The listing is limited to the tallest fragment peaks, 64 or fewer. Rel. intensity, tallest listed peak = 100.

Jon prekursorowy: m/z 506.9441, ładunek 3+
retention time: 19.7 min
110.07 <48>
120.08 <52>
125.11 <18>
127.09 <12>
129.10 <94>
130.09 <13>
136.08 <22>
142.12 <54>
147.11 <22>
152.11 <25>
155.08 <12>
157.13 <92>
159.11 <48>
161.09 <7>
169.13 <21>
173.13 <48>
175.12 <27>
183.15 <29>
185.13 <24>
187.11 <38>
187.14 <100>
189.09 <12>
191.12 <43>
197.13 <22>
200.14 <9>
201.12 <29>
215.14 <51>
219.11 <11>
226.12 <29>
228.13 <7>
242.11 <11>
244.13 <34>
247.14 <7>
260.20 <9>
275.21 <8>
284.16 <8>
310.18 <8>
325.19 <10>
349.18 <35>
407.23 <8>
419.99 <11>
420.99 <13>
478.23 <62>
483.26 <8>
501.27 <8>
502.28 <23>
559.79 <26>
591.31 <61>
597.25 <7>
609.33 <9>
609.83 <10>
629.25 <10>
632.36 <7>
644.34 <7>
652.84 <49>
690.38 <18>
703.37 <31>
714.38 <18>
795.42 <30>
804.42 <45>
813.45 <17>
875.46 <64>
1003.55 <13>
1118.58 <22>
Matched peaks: 175.12 is y1 +R, 349.18 is y3 +SS, 478.23 is y4 +E, 591.31 is y5 +L, 690.38 is y6 +V, 804.42 is y7 +N, 875.46 is y8 +A, 1003.55 is y9 +K, 502.28 is y9++, 1118.58 is y10 +D, 559.79 is y10++, 609.33 is y11++ +V, 652.84 is y12++ +S, 703.37 is y13++ +T, 215.14 is b2 +LT, 644.34 is y12-NH3++, 197.13 is b2-H2O, 284.16 is b3-H2O, 187.14 is a2, 501.27 is parent-NH3+++, 609.83 is y11++ M+1
Assignment: LTSVDKANVLESSR
Assignment confidence: firm, 99%
Chemical formula: C63H111N19O24 | Precursor mass error: +3.6 ppm | Share of listed intensity explained: 40% | From protein: 3-isopropylmalate dehydrogenase (leuB, A3DHI2) | Position in protein: 188-201 | Organism: Acetivibrio thermocellus | Neutral mass: 1517.810 Da

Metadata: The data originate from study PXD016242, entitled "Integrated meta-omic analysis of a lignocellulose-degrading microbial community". Sample conditions: organism: SEM1b microbial consortium (Ruminiclostridium thermocellum, Coprothermobacter proteolyticus, Methanothermobacter thermautotrophicus and others); material: cells from culture; medium: spruce cellulose medium; time: 23 h. Proteolysis was carried out with trypsin. Fragmentation was carried out by HCD, with Q Exactive as the instrument.